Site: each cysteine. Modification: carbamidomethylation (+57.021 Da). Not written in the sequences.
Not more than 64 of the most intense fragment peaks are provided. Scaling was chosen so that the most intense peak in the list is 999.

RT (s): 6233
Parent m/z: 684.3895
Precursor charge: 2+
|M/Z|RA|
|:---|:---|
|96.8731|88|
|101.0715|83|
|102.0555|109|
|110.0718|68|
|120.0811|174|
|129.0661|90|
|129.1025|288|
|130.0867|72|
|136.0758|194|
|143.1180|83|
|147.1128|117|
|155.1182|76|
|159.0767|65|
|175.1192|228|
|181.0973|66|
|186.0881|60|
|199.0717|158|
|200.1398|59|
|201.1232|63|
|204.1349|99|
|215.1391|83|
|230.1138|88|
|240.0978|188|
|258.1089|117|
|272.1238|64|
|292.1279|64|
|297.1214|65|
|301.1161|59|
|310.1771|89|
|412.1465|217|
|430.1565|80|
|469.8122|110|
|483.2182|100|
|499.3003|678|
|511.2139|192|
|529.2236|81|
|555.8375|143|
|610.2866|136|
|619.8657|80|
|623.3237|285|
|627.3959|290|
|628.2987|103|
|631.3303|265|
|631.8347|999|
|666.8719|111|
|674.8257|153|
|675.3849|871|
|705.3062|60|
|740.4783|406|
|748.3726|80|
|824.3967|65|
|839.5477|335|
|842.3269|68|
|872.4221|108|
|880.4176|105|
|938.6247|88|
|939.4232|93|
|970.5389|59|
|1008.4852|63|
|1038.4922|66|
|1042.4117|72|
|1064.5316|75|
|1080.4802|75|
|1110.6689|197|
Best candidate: EQGDVVLKPLGGR
Est. probability: 99%
Other contenders: n/a
Chemical formula: C59H102N18O19 | Calculated monoisotopic mass: 1366.7569 Da | Precursor error: +5.5 ppm | Matched intensity: 51% | Bond coverage: 8 of 12
Peaks accounted for:
imm Q	101.0715
a1	102.0555
y1	175.1192
int QG	186.0881
a2	230.1138
b2-H2O	240.0978
b2	258.1089
int GDV	272.1238
b3-H2O	297.1214
int QGD	301.1161
b4-H2O	412.1465
b4	430.1565
y9++	469.8122
y5	499.3003
b5-H2O	511.2139
b5	529.2236
y11++	555.8375
b6-H2O	610.2866
y12++	619.8657
y6	627.3959
b6	628.2987
precursor-H2O++	675.3849
y7	740.4783
y8	839.5477
y9	938.6247
y11	1110.6689

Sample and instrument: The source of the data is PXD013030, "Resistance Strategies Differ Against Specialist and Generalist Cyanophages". Sample conditions: organism: Synechococcus; treatment: cyanophage infection. Proteolysis: trypsin. MS2 spectra: HCD, acquired on Q Exactive.